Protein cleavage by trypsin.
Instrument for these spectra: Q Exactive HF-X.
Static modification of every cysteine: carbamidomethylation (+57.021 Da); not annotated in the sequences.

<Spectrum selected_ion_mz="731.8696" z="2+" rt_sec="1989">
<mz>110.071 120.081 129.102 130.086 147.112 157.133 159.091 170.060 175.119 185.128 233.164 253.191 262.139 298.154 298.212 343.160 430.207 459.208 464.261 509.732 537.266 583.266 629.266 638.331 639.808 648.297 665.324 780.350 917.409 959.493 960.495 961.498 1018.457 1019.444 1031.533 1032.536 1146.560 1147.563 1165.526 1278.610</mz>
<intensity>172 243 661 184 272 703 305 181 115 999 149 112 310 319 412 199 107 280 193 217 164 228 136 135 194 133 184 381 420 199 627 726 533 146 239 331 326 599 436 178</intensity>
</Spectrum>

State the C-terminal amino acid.
Lysine [K].

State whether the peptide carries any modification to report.
None to report.

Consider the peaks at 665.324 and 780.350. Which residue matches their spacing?
With a residue mass of 115.027, aspartate (D) matches the gap of 115.026.

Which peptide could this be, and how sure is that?
ALLFTHDQFQDK (near certain, 99%)

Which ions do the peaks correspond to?
185.128 b2, 157.133 a2, 129.102 y1-18, 1018.457 y8, 1165.526 y9, 917.409 y7, 298.212 b3, 780.350 y6, 262.139 y2, 459.208 y7^2+, 147.112 y1, 120.081 Imm-F, 583.266 y9^2+, 509.732 y8^2+, 639.808 y10^2+, 665.324 y5, 130.086 y1-17, 1278.610 y10, 110.071 Imm-H, 537.266 y4, 648.297 y5-17

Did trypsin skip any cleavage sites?
None.

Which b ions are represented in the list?
b2 and b3.

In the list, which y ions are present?
y1, y2, y4, y5, y6, y7, y8, y9 and y10.